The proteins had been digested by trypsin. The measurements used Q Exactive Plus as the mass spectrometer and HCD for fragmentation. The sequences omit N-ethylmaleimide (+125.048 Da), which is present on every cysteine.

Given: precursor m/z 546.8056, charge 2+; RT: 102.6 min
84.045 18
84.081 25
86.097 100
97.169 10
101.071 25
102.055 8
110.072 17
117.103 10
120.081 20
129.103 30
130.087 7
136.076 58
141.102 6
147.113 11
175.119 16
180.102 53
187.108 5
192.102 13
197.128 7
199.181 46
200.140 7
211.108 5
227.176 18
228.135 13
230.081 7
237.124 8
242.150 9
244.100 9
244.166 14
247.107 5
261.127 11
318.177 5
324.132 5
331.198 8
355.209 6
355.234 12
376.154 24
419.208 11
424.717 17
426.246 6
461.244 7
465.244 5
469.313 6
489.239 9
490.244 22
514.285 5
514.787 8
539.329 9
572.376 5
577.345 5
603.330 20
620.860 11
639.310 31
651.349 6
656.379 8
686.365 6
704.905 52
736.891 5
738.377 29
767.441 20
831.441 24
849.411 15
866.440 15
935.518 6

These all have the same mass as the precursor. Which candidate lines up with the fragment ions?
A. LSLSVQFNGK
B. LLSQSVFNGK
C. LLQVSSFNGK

Option C.

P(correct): 99%
Ions assigned: {"84.045": "Q-NH3 immonium", "84.081": "K-NH3 immonium", "86.097": "L/I immonium", "101.071": "Q immonium", "120.081": "F immonium", "129.103": "y1-H2O", "130.087": "y1-NH3", "147.113": "y1", "187.108": "y2-NH3", "199.181": "a2", "227.176": "b2", "318.177": "y3", "355.234": "b3", "424.717": "y8-H2O++", "465.244": "y4", "639.310": "y6", "738.377": "y7", "849.411": "y8-NH3", "866.440": "y8"}